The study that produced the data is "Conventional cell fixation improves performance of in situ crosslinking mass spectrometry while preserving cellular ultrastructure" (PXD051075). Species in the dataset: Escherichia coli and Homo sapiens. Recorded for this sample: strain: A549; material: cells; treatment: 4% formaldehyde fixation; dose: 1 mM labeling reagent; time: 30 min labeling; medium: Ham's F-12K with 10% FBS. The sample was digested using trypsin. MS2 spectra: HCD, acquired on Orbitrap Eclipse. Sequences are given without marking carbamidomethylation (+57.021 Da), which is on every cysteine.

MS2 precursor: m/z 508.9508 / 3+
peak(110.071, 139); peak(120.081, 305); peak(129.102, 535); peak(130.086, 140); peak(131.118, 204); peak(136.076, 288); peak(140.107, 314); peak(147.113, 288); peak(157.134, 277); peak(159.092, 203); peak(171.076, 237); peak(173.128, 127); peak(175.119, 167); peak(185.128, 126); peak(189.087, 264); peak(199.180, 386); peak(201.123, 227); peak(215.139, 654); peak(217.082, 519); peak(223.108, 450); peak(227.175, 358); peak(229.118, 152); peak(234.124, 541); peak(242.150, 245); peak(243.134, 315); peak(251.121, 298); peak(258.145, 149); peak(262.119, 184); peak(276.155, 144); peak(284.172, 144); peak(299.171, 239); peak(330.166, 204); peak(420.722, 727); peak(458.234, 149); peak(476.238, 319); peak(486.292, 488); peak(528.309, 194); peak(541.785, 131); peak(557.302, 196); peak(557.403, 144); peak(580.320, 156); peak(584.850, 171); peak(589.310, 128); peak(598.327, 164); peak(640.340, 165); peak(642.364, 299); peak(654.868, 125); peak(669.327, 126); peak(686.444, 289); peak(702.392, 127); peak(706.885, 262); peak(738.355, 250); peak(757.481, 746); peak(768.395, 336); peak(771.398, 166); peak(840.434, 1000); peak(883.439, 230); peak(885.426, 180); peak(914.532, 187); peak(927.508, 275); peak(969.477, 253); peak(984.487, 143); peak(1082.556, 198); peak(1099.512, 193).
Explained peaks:
y1 147.11
y4 458.23
y5 557.30
y7 771.40
b2 299.17
y1-H2O 129.10
y1-NH3 130.09
immonium H 110.07
Call: NK[+56.0262]ITLQDVVSHSK
Conf.: weak, 40%
Neutral mass: 1523.831 Da